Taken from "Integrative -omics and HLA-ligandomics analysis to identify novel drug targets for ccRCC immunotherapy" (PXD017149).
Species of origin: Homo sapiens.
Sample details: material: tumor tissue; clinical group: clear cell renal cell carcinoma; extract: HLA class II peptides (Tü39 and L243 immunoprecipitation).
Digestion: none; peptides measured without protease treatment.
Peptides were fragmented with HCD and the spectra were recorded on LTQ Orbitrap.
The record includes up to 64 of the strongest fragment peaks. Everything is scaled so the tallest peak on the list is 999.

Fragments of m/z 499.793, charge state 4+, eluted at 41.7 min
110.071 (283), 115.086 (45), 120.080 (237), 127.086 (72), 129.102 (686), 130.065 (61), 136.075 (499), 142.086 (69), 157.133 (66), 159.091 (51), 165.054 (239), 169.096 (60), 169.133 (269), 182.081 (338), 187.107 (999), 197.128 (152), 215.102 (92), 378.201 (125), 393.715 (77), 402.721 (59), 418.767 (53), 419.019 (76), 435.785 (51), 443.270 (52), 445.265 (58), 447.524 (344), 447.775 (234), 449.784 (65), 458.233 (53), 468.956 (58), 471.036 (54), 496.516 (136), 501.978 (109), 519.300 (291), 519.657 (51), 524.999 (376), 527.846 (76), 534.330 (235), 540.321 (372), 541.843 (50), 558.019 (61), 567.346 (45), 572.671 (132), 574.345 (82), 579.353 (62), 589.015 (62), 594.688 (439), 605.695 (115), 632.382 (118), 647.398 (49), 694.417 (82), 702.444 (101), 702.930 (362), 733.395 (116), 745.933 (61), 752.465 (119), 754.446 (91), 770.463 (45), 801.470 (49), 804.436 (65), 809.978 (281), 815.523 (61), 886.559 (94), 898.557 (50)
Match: DVSRFKAIKARFAKPVY, very strong
Formula: C94H150N26O22; Monoisotopic mass: 1995.1418 Da; Explained intensity: 50%; Cleavages seen: 10 of 16; Source protein: Peroxisomal multifunctional enzyme type 2 (HSD17B4, P51659); Protein's organism: Homo sapiens; Measured neutral mass: 1995.143 Da; Residues whose order the peaks leave open: S3-R4, F5-K6, K9-A13
Matched peaks: a2 = 187.107 | immonium Y = 136.075 | y15+++ = 594.688 | y9++ = 540.321 | y1 = 182.081 | internal-SRFK = 519.300 | b14++ = 809.978 | internal-PV-CO = 169.133 | immonium F = 120.080 | internal-PV = 197.128 | b15+++ = 572.671 | y3 = 378.201 | y11++ = 632.382 | b6 = 733.395 | b16+++ = 605.695 | b2 = 215.102 | b7-H2O++ = 393.715 | b7 = 804.436 | b13++ = 745.933 | b7++ = 402.721 | y16++++ = 471.036 | b4 = 458.233 | b14-NH3++ = 801.470